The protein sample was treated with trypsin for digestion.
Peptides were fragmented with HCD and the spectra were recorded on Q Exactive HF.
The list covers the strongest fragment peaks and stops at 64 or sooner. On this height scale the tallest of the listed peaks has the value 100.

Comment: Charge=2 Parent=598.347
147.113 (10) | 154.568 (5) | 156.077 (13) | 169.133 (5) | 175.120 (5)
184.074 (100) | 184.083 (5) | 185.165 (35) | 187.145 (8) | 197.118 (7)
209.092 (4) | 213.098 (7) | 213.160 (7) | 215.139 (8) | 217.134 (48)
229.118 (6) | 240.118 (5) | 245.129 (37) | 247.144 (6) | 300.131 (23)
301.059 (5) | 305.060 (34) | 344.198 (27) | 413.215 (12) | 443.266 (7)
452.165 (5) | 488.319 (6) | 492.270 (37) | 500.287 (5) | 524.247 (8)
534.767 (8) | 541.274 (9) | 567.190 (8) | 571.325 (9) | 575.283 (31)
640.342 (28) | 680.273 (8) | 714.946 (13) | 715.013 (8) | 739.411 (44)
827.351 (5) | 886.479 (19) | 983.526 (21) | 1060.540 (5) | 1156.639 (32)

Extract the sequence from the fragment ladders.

The precursor ion (m/z 598.347, charge 2+) has a neutral mass of 1194.679 Da.

The y-ion series, read from the C-terminus, with a start of 19.018 (water plus a proton):
y1 156.077: +137.059 = H
y2 213.098: +57.021 = G
y3 300.131: +87.033 = S
y4 413.215: +113.084 = L/I
y5 541.274: +128.059 = Q
y6 640.342: +99.068 = V
y7 739.411: +99.069 = V
y8 886.479: +147.068 = F
y9 983.526: +97.047 = P
Last y ion to MH+: 212.16 = a gap (could be L/I + V, in either order)

Combined: [212.16 Da]PFVVQLSGH. These steps give only the mass of each gap. Mass does not tell L from I, so L stands for either.

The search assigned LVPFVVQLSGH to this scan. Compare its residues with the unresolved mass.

Gap 212.16 -> LV (212.152)
Whole peptide: calculated 1194.676 Da, measured 1194.679.

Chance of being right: 99%
Peaks accounted for: 156.077 is y1, 185.165 is a2, 213.098 is y2, 213.160 is b2, 300.131 is y3, 344.198 is VPF internal, 413.215 is y4, 443.266 is VPFV internal, 492.270 is y9²⁺, 524.247 is y5-NH3, 541.274 is y5, 571.325 is PFVVQ internal, 640.342 is y6, 739.411 is y7, 886.479 is y8, 983.526 is y9